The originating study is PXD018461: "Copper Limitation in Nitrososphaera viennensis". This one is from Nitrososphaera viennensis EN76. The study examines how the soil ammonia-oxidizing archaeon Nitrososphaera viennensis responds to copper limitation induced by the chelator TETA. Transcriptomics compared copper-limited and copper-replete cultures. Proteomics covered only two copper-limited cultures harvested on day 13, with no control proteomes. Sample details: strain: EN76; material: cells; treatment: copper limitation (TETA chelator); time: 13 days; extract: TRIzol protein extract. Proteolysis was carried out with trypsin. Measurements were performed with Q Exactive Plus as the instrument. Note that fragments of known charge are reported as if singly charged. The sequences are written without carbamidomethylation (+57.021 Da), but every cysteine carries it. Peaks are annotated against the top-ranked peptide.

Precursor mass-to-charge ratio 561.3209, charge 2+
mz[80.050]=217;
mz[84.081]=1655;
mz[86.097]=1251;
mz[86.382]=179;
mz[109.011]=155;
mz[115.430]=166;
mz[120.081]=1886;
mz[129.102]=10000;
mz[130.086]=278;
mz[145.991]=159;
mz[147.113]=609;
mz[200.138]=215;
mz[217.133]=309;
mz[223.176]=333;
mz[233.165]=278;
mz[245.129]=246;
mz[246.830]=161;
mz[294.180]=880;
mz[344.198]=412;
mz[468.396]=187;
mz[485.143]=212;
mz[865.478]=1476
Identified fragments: y1 (147.113); y2 (294.180); y7 (865.478); y1-H2O (129.102); y1-NH3 (130.086); int(PFV) (344.198); Imm-K-NH3 (84.081); Imm-F (120.081)
Peptide call: GAKPFVVEFK
Confidence in the match: probable, 90%
Other contenders: none
Mods: none
Calculated monoisotopic mass: 1120.6281 Da
Bonds covered: 3 of 9
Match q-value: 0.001
Organism: Nitrososphaera viennensis
Order not shown by the fragments: G1-K3, P4-E8